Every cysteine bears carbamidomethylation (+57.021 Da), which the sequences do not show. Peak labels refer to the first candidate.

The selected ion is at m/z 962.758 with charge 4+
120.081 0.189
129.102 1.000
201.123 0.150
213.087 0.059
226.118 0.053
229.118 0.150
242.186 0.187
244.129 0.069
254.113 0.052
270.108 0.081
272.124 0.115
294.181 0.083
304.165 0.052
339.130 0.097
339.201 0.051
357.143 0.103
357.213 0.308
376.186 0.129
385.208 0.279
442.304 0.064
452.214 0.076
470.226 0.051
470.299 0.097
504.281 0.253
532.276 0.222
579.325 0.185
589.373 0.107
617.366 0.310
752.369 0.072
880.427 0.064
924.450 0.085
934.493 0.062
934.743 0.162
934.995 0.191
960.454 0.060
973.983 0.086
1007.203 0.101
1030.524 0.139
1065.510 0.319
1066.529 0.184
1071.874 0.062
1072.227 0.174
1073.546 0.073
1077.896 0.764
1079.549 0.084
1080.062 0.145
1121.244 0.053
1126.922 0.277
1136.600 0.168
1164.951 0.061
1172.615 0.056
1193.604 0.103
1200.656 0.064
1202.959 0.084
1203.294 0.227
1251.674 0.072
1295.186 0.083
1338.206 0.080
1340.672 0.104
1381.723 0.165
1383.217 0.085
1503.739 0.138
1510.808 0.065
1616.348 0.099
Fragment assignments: imm F at 120.081, y1-H2O+ at 129.102, internal-SI at 201.123, internal-PD at 213.087, internal-DL at 229.118, b2+ at 242.186, internal-KD at 244.129, internal-PDG at 270.108, y2+ at 294.181, b3-H2O+ at 339.201, internal-PDGS at 357.143, b3+ at 357.213, internal-DLF at 376.186, a4+ at 442.304, internal-PDGSI at 470.226, b4+ at 470.299, internal-KDLF at 504.281, y4+ at 579.325, a5+ at 589.373, b5+ at 617.366, y11++ at 752.369, y6+ at 880.427, y14++ at 924.450, y32++++ at 934.493, y32++++ 13C at 934.743, y32++++ 13C2 at 934.995, y15++ at 973.983, y26+++ at 1007.203, y16++ at 1030.524, y8+ at 1065.510, y28+++ at 1077.896, y17++ at 1080.062, y29+++ at 1126.922, y18++ at 1136.600, y9+ at 1193.604, y19++ at 1200.656, y31+++ at 1202.959, y31+++ 13C at 1203.294, y22++ at 1338.206, y10+ at 1340.672, y23++ at 1381.723, y11+ at 1503.739, y28++ at 1616.348
Likeliest peptide: IKDLFPDGSISSSTKLVLVNMVYFKGQWDREFK
Chance of being right: 99%
Calculated mass: 3847.0019 Da
Matched intensity: 78%
Bonds covered: 21 of 32
Order taken from the database: P6-D7, G8-I10, S12-T14, N20-V22, G26-Q27, W28-D29, R30-E31, F32-K33

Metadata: Derived from Homo sapiens. Digest: trypsin. Peptide fragmentation: HCD.